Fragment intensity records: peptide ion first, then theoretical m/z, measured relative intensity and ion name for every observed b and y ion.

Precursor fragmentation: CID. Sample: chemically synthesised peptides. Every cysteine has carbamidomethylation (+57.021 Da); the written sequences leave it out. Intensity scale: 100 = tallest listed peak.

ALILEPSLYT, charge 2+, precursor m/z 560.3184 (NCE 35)
185.128	4	b2
283.129	6	y2
298.213	14	b3
396.213	2	y3
411.297	15	b4
483.245	2	y4
540.339	100	b5
580.298	93	y5
709.340	16	y6
724.424	2	b7
822.424	6	y7
837.508	11	b8
935.508	3	y8
1000.571	25	b9

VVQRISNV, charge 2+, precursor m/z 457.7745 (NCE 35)
199.144	30	b2
232.129	23	y2
319.161	17	y3
327.203	9	b3
342.214	1	b6^2+
358.706	14	y6^2+
399.235	63	b7^2+
408.240	15	y7^2+
432.245	10	y4
483.304	13	b4
588.346	16	y5
596.388	31	b5
683.420	66	b6
716.405	100	y6
797.463	14	b7
815.473	5	y7

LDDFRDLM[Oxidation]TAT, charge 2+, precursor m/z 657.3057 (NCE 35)
292.150	3	y3
344.145	3	b3
439.186	3	y4
491.214	3	b4
511.734	4	b8^2+
552.270	3	y5
562.258	19	b9^2+
597.777	100	b10^2+
600.764	4	y10^2+
647.315	3	b5
762.342	3	b6
823.398	1	y7
875.426	9	b7
970.466	3	y8
1022.461	19	b8
1085.493	3	y9
1123.509	6	b9
1194.546	3	b10

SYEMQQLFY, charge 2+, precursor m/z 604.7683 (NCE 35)
182.081	27	y1
251.103	4	b2
329.150	61	y2
380.145	15	b3
442.234	38	y3
511.186	24	b4
570.292	63	y4
639.244	43	b5
698.351	25	y5
767.303	29	b6
829.391	8	y6
880.387	55	b7
958.434	3	y7
1027.455	100	b8

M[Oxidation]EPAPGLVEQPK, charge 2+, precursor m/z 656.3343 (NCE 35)
244.166	2	y2
277.085	18	b2
372.224	2	y3
374.138	2	b3
434.250	11	y8^2+
445.175	18	b4
501.267	3	y4
518.295	44	y10^2+
600.335	10	y5
712.333	5	b7
713.419	2	y6
770.441	2	y7
811.402	3	b8
867.493	55	y8
938.531	3	y9
940.444	3	b9
1035.583	100	y10
1068.503	6	b10

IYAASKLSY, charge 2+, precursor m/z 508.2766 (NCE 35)
182.081	5	y1
269.113	4	y2
277.155	38	b2
348.192	13	b3
382.197	1	y3
417.740	2	b8^2+
419.229	5	b4
451.735	3	y8^2+
597.324	14	y5
634.356	1	b6
668.361	20	y6
739.398	100	y7
747.440	5	b7
834.472	10	b8
902.462	5	y8

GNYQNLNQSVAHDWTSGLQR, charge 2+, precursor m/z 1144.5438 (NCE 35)
335.135	1	b3
416.262	4	y3
473.283	10	y4
560.315	21	y5
577.237	3	b5
661.363	23	y6
678.836	1	y12^2+
690.321	9	b6
742.866	3	y13^2+
799.887	8	y14^2+
804.363	5	b7
814.366	3	b14^2+
847.442	97	y7
856.429	6	y15^2+
864.890	3	b15^2+
908.406	2	b16^2+
913.451	25	y16^2+
932.422	10	b8
936.917	2	b17^2+
962.469	59	y8
977.480	8	y17^2+
993.459	2	b18^2+
1019.454	3	b9
1057.488	3	b19^2+
1059.012	11	y18^2+
1099.528	83	y9
1116.033	6	y19^2+
1118.522	16	b10
1170.565	100	y10
1189.560	7	b11
1269.633	24	y11
1326.619	28	b12
1356.666	44	y12
1441.646	45	b13
1484.724	15	y13
1598.767	28	y14
1627.725	14	b14
1711.851	11	y15
1728.772	8	b15
1815.804	3	b16
1825.894	6	y16
1872.826	2	b17
1985.910	3	b18

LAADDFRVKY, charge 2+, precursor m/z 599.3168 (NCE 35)
182.081	14	y1
185.128	11	b2
256.166	6	b3
310.176	17	y2
356.711	3	y5^2+
371.193	8	b4
409.245	6	y3
414.224	6	y6^2+
471.738	8	y7^2+
486.219	17	b5
507.256	64	y8^2+
508.780	100	b9^2+
542.775	42	y9^2+
565.346	8	y4
712.414	28	y5
789.389	19	b7
827.441	19	y6
888.457	81	b8
942.468	14	y7
1013.505	28	y8
1016.552	47	b9
1084.542	3	y9